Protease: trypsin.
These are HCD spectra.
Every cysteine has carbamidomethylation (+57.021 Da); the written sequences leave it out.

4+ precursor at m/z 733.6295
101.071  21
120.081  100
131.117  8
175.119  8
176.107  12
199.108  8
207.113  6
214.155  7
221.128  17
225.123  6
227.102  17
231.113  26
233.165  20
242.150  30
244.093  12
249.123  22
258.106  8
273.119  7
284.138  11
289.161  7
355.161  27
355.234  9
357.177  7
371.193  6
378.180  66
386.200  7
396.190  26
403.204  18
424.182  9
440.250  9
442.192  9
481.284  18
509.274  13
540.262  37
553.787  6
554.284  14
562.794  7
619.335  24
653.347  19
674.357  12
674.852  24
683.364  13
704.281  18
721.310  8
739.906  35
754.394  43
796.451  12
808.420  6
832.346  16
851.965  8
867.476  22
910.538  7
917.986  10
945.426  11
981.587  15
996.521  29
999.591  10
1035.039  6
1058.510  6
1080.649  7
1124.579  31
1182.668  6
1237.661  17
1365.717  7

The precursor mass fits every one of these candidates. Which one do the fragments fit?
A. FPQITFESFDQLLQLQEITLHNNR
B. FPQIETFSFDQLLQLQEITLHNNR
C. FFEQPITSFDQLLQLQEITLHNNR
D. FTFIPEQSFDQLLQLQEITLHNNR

D fits best.

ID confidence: almost certain, 99%
Marked peaks:
immonium F: 120.081
b(3)-H2O: 378.180
y(6): 754.394
y(4): 540.262
y(12)^2+: 739.906
y(9): 1124.579
internal-QL: 242.150
y(8): 996.521
internal-PEQ: 355.161
b(2)-H2O: 231.113
b(3): 396.190
y(10)^2+: 619.335
y(11)-NH3^2+: 674.852
b(2): 249.123
y(7): 867.476
immonium Q: 101.071
y(5): 653.347
a(4): 481.284
internal-PEQSFD: 704.281
y(3): 403.204
a(2): 221.128
internal-PE: 227.102
y(10): 1237.661
y(9)-NH3^2+: 554.284
b(4): 509.274
y(11)^2+: 683.364
y(13)^2+: 796.451
y(11)-H2O^2+: 674.357
internal-DQ: 244.093
y(15)^2+: 917.986
internal-QLL: 355.234
internal-PEQS: 442.192
internal-EQ: 258.106
internal-PE-CO: 199.108
y(1): 175.119
y(14)-NH3^2+: 851.965
y(11): 1365.717
y(9)^2+: 562.794
y(2): 289.161
internal-DQL: 357.177
internal-QL-CO: 214.155
internal-LQE: 371.193
y(9)-H2O^2+: 553.787
y(20)^3+: 808.420
y(17)^2+: 1035.039